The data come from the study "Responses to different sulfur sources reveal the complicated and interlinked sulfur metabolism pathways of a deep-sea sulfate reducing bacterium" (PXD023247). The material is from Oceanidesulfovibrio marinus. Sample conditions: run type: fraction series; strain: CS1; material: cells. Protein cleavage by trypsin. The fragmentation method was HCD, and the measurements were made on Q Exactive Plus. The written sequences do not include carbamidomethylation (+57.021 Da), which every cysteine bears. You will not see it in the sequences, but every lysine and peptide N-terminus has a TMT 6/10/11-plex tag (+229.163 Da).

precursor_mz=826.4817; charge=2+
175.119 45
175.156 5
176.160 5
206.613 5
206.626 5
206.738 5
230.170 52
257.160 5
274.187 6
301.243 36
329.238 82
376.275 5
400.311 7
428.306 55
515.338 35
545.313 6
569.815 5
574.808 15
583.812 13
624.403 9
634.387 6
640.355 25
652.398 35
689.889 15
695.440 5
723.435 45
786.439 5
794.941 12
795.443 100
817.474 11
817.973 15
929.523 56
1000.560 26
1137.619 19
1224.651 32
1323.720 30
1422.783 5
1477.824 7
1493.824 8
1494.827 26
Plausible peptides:
1. VVSHAPCSVLVVR, 0.99
Modifications: only the fixed ones
Molecular formula: C70[13C]4H127N20[15N]O19S
Neutral mass: 1650.949 Da
Residues the ladder does not order: P6-V9
Matched peaks: y1 (175.119), y2 (274.187), y8 (929.523), y9 (1000.560), y10 (1137.619), y11 (1224.651), y12 (1323.720), b1 (329.238), b2 (428.306), b3 (515.338), b4 (652.398), b5 (723.435), b9++ (583.812), b10++ (640.355), b11++ (689.889), y2-NH3 (257.160), b4-H2O (634.387), b9-H2O++ (574.808), a1 (301.243), a2 (400.311), a4 (624.403), a5 (695.440), precursor-H2O++ (817.474), precursor-NH3++ (817.973), whole tag (230.170)